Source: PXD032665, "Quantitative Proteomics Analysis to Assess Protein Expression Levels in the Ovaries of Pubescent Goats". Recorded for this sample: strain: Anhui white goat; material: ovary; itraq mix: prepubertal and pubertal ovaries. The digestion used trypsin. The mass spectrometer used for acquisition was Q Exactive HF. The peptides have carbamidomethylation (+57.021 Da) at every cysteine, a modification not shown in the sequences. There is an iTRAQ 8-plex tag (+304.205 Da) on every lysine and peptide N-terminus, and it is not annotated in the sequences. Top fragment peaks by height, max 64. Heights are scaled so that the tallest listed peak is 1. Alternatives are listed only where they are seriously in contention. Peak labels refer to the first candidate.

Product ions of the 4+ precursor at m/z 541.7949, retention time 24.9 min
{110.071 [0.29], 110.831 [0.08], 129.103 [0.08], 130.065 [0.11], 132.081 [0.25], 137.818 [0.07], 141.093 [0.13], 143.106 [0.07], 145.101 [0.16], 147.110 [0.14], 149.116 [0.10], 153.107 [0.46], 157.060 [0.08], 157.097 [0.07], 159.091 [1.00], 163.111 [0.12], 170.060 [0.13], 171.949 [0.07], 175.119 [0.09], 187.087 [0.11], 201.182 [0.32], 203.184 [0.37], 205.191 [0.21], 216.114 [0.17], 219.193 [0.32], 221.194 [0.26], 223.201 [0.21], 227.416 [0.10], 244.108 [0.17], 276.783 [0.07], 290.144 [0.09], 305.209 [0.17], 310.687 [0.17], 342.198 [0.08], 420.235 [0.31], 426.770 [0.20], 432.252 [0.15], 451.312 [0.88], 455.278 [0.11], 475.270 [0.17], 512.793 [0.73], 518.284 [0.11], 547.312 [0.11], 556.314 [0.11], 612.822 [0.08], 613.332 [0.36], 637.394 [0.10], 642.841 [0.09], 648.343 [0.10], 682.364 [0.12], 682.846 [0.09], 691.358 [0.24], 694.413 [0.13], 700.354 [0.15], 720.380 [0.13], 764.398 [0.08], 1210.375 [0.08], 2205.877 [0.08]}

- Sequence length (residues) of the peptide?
  Residue count: 12.

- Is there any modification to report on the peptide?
  No.

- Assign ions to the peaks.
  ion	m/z
y(1)	451.312
y(2)	637.394
y(3)	694.413
b(1)	420.235
b(2)²⁺	426.770
b(3)²⁺	455.278
b(4)²⁺	512.793
b(5)²⁺	556.314
b(6)²⁺	613.332
b(8)²⁺	700.354
b(10)²⁺	764.398
y(2)-NH3²⁺	310.687
y(7)-H2O²⁺	518.284
b(5)-H2O²⁺	547.312
b(7)-NH3²⁺	648.343
b(8)-H2O²⁺	691.358
int(GW)	244.108
W immonium	159.091
intact tag	305.209

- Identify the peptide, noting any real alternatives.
  DKGDSNSSAGWK (prob. 99%)

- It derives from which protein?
  Forkhead box O3 (FOXO3, A0A8C2S3L3), residues 195 to 206 (not unique: other genes encoding it, 4).

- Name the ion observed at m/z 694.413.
  The peak at m/z 694.413 comes from y(3), that is, the last 3 residues (GWK), charge 1+.

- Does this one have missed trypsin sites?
  The chain stayed uncut after K2, which makes 1.